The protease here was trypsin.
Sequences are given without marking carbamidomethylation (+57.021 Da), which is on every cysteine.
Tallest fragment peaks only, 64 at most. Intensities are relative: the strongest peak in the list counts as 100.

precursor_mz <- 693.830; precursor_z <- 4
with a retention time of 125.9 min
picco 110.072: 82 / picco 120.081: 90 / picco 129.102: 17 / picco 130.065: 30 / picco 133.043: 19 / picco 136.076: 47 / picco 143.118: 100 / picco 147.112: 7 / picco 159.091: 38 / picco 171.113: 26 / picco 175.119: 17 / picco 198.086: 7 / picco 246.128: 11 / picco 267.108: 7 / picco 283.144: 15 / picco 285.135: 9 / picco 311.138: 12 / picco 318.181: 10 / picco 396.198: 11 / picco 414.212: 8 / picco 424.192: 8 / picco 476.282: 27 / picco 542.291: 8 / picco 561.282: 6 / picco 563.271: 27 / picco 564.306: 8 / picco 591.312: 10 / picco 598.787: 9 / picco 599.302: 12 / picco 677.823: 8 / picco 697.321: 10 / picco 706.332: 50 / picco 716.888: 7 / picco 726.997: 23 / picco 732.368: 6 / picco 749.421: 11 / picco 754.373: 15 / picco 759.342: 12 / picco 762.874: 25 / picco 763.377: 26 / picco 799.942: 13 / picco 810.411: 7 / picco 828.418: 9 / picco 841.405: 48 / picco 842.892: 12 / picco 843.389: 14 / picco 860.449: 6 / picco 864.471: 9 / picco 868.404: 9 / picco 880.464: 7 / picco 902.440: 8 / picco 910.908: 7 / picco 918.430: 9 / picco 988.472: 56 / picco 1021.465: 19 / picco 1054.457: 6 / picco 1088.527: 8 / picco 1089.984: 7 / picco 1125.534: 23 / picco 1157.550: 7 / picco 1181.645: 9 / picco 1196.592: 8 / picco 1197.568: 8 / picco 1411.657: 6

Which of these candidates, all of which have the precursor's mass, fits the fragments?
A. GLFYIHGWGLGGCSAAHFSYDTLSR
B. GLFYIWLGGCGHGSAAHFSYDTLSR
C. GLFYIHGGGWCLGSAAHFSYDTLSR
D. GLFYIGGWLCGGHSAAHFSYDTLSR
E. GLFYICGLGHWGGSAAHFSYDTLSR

Answer: C
The counts of b and y ions that match are 16 for A, 17 for B, 20 for C, 15 for D and 17 for E.

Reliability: 0.99
Interpreted peaks: H immonium = 110.072; F immonium = 120.081; C(cam) immonium = 133.043; Y immonium = 136.076; a2 = 143.118; W immonium = 159.091; b2 = 171.113; y1 = 175.119; FY-CO internal = 283.144; HF internal = 285.135; FY internal = 311.138; b3 = 318.181; b8-H2O 2+ = 414.212; y4 = 476.282; FYIH internal = 561.282; y9 2+ = 563.271; y5 = 591.312; y10 2+ = 598.787; y12 2+ = 677.823; y13-H2O 2+ = 697.321; y13 2+ = 706.332; y20 3+ = 726.997; y6 = 754.373; y14 2+ = 762.874; y14 2+ 13C = 763.377; y7 = 841.405; y15 2+ = 842.892; y15 2+ 13C = 843.389; y8 = 988.472; y19 2+ = 1021.465; b10 = 1088.527; y20 2+ = 1089.984; y9 = 1125.534; y13 = 1411.657